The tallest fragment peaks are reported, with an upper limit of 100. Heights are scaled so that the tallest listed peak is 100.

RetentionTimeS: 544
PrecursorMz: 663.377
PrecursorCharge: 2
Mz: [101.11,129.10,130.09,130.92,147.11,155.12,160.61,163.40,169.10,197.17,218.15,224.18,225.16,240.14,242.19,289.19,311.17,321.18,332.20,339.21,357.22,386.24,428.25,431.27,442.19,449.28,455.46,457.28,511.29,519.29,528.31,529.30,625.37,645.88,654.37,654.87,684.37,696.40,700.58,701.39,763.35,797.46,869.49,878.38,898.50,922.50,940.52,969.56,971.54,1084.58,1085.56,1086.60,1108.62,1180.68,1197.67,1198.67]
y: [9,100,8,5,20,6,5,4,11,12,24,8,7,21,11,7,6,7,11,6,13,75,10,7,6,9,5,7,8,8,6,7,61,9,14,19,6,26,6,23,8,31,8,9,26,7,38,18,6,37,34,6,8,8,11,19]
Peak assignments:
a1: 101.11
y1-H2O: 129.10
y1-NH3: 130.09
y1: 147.11
int. AP: 169.10
y2: 218.15
b2-H2O: 224.18
b2-NH3: 225.16
int. APA: 240.14
b2: 242.19
y3: 289.19
int. APAA: 311.17
b3-H2O: 339.21
b3: 357.22
y4: 386.24
b4: 428.25
y5: 457.28
b5-H2O: 511.29
b11²⁺: 519.29
y6: 528.31
b5: 529.30
y7: 625.37
parent-H2O²⁺: 654.37
parent-NH3²⁺: 654.87
b7-NH3: 684.37
y8: 696.40
b7: 701.39
y9: 797.46
b9: 869.49
y10: 898.50
b10-H2O: 922.50
b10: 940.52
y11: 969.56
y12: 1084.58
b12: 1108.62
y13: 1197.67
Rank 1: KLDATTAPAAPAAK
Certainty: near certain
Mods: none; Theoretical neutral mass: 1324.7351 Da; Matched intensity: 79%; Bond coverage: 13 of 13; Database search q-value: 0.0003; From protein: Peptidoglycan-binding protein (C3Y92_17665, A0A4V0YR89); Position in protein: 84-97; Stretches of unproven order: none

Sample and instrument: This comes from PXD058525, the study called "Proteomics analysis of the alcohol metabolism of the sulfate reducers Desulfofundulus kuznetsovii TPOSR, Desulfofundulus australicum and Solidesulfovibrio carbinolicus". The sample: material: cells; genotype: wild type; treatment: electron donor: ethanol; dose: 20 mM; medium: sulfate basal medium with cobalt and vitamin B12; time: mid-exponential phase. Protein cleavage by trypsin. Instrument and fragmentation method: Orbitrap Exploris 480, HCD.